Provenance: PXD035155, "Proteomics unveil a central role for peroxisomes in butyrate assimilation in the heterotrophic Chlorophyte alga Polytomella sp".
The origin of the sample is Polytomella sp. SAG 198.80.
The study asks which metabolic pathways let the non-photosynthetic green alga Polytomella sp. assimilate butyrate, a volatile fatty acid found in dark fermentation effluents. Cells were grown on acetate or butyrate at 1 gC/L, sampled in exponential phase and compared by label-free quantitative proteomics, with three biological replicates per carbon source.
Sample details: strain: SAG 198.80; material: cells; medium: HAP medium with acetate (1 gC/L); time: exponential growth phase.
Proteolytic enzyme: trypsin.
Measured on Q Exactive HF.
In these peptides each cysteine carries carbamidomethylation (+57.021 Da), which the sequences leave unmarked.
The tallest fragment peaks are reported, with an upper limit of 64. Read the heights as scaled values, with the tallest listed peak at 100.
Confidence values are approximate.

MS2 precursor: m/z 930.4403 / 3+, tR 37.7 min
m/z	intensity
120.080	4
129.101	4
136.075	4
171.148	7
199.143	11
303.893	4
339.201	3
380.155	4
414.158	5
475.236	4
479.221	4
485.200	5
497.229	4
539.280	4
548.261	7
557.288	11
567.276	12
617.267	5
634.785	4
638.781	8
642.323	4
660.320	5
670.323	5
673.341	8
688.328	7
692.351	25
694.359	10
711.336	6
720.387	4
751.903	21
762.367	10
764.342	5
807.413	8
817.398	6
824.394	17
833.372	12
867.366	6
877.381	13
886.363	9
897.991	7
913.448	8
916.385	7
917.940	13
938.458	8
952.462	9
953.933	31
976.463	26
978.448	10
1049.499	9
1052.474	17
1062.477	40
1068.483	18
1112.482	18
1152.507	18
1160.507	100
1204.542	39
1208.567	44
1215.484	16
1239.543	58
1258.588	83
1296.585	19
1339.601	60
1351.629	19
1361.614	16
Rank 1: VVISAPSNDAPMFVMGVNNEKYDAAK, carrying a sodium ion in place of a proton (+21.982 Da) at an undetermined site
Certainty: 40%
Fragment assignments:
mz,ion
120.080,immonium F
129.101,y1-H2O
136.075,immonium Y
171.148,a2
199.143,b2
475.236,int. PMFV
567.276,y5
670.323,y12++
711.336,y13-NH3++
824.394,y7
938.458,y8
976.463,b10
1052.474,y9
1068.483,y19++
1160.507,y21++
1204.542,b12
1208.567,y11
1239.543,y23++
1339.601,y12
1351.629,b13